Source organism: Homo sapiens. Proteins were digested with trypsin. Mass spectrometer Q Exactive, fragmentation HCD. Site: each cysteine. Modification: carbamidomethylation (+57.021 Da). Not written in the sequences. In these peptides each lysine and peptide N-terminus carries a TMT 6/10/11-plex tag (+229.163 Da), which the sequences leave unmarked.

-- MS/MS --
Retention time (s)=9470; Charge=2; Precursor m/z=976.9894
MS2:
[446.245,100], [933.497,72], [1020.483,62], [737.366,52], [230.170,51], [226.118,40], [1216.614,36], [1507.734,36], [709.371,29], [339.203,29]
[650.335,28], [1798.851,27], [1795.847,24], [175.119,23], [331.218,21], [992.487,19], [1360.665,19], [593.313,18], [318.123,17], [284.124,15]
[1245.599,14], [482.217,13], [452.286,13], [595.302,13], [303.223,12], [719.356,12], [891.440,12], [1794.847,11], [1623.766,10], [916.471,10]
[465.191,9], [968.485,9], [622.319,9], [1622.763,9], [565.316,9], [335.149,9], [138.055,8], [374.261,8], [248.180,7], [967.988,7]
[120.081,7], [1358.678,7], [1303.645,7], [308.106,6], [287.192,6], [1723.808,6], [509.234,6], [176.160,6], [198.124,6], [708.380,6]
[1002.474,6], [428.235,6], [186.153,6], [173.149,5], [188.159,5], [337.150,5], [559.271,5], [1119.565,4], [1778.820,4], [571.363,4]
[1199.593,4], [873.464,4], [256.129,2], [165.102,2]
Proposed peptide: TDFGSPGEPQIIFCR
Match confidence: firm
Next best: none
Molecular formula: C84[13C]4H134N21[15N]O26S
Theoretical neutral mass: 1951.9665 Da
Precursor mass error: -1.1 ppm
Share of listed intensity explained: 86%
Source protein: Receptor-type tyrosine-protein phosphatase C (PTPRC, P08575)
Protein positions: 387-401
Precursor neutral mass: 1951.964 Da
Stretches of unproven order: P9-Q10
Matched peaks: 120.081 immonium F; 175.119 y1; 198.124 internal PQ-CO; 226.118 internal PQ; 230.170 whole tag; 284.124 internal PGE; 303.223 a1; 308.106 internal FC; 318.123 y2-NH3; 331.218 b1; 335.149 y2; 339.203 internal PQI; 428.235 b2-H2O; 446.245 b2; 452.286 internal PQII; 465.191 y3-NH3; 482.217 y3; 509.234 internal PGEPQ; 565.316 a3; 593.313 b3; 595.302 y4; 622.319 internal PGEPQI; 650.335 b4; 708.380 y5; 709.371 a5; 719.356 b5-H2O; 737.366 b5; 891.440 b7; 916.471 y7-NH3; 933.497 y7; 967.988 precursor-H2O^2+; 968.485 precursor-NH3^2+; 992.487 a8; 1002.474 b8-H2O; 1020.483 b8; 1119.565 y9; 1199.593 y10-NH3; 1216.614 y10; 1245.599 b10; 1303.645 y11; 1358.678 b11; 1360.665 y12; 1507.734 y13; 1622.763 y14; 1623.766 y14 13C